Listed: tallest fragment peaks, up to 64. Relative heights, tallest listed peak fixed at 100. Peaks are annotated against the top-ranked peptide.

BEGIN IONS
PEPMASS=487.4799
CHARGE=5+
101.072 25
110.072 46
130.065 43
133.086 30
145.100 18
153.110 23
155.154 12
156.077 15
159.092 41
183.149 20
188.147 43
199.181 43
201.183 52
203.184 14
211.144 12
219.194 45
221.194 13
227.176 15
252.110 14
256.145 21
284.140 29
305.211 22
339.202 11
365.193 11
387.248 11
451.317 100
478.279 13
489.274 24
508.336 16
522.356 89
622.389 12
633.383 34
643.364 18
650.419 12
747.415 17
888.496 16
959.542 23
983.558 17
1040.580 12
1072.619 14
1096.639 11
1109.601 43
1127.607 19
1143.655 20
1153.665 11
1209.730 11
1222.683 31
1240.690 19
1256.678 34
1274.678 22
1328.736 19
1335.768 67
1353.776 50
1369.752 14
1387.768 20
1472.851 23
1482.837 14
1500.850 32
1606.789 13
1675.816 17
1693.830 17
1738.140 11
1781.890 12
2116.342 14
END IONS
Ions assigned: {"451.317": "y1 +K[+304.2054]", "522.356": "y2 +A", "650.419": "y3 +Q", "227.176": "b2 +IL", "478.279": "b5 +GGH", "1209.730": "b9", "1353.776": "b11 +GS", "1500.850": "b12 +F", "633.383": "y3-NH3", "1335.768": "b11-H2O", "1482.837": "b12-H2O", "199.181": "a2", "1472.851": "a12", "252.110": "internal GGH", "365.193": "internal LGGH", "101.072": "imm Q", "110.072": "imm H", "159.092": "imm W", "305.211": "intact tag"}
Peptide: ILGGHLDAK[+304.2054]GSFPWQAK[+304.2054] - near certain, 99%
Mods: an iTRAQ 8-plex tag on K9 and an iTRAQ 8-plex tag on K17
Chemical formula: C99[13C]14H177N29[15N]2O28
Intensity explained: 42%

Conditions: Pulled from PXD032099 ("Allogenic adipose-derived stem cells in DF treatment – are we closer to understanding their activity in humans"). The biological material was derived from Homo sapiens. The sample: material: wound scraping; clinical group: neuropathic diabetic foot ulcer. The proteins were cleaved with trypsin. Acquisition instrument: Q Exactive. The peak lists were processed by MaxQuant, which moves fragments of known charge to their 1+ m/z.